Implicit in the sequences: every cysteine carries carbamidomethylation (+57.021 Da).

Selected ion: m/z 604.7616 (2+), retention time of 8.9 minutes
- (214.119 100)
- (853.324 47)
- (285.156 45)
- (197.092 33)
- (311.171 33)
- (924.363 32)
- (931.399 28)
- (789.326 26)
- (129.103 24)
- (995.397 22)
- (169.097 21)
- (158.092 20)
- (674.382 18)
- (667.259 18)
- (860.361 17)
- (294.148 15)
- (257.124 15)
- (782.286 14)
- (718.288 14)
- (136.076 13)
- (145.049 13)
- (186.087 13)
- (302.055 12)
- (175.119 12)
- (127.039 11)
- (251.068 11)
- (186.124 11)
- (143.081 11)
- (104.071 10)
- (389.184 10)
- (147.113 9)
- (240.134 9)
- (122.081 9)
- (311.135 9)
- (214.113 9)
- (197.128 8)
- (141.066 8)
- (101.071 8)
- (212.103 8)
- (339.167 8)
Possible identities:
* VNAAADDEEM[+15.9949]K (prob. 0.99)
Calculated mass: 1207.5027 Da
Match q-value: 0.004
Stretches of unproven order: V1-N2, D7-E9
Peak labels: 129.10 y1-H2O, 143.08 internal AA, 147.11 y1, 158.09 internal NA-CO, 186.09 internal NA, 186.12 a2, 197.09 b2-NH3, 214.12 b2, 257.12 internal NAA, 285.16 b3, 294.15 y2, 339.17 b4-NH3, 667.26 y5, 718.29 y6-CH4SO, 782.29 y6, 789.33 y7-CH4SO, 853.32 y7, 860.36 y8-CH4SO, 924.36 y8, 931.40 y9-CH4SO, 995.40 y9

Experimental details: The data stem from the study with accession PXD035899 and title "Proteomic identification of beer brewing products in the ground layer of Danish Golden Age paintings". Conditions of this sample: material: painting ground layer (canvas). Proteolytic enzyme: trypsin. Acquired on Q Exactive HF with HCD.